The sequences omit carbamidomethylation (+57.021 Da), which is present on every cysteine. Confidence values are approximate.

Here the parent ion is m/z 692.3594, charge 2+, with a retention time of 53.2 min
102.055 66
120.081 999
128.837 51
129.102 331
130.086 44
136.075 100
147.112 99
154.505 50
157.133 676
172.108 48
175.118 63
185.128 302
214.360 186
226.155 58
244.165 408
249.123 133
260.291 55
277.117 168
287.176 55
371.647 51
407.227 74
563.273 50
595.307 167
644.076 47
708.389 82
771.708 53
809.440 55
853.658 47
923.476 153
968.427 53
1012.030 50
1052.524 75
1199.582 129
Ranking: {"AIFENTLSTYPK": "99%"}
Mods: none
Monoisotopic mass: 1382.7082 Da
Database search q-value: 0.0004
From protein: Protein RRP5 homolog (Pdcd11, Q6NS46)
Location: 1773-1784
Order taken from the database: A1-I2, S8-T9
Peak identities: 147.112 = y1 | 244.165 = y2 | 407.227 = y3 | 595.307 = y5 | 708.389 = y6 | 809.440 = y7 | 923.476 = y8 | 1052.524 = y9 | 1199.582 = y10 | 185.128 = b2 | 129.102 = y1-H2O | 130.086 = y1-NH3 | 226.155 = y2-H2O | 157.133 = a2 | 249.123 = internal FE-CO | 277.117 = internal FE | 102.055 = Imm-E | 120.081 = Imm-F | 136.075 = Imm-Y

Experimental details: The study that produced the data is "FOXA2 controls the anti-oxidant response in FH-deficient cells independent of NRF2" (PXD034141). Derived from Mus musculus. Cells dual crosslinked (DSG, formaldehyde), anti-FOXA2 or IgG immunoprecipitation, on-bead trypsin digestion, C18 cleanup; Dionex UltiMate 3000 UHPLC with Q Exactive HF, DDA top 10, HCD 28%, MS1 400-1600 m/z. The peptides result from digestion with trypsin. Note that the data were acquired on Q Exactive HF with HCD fragmentation.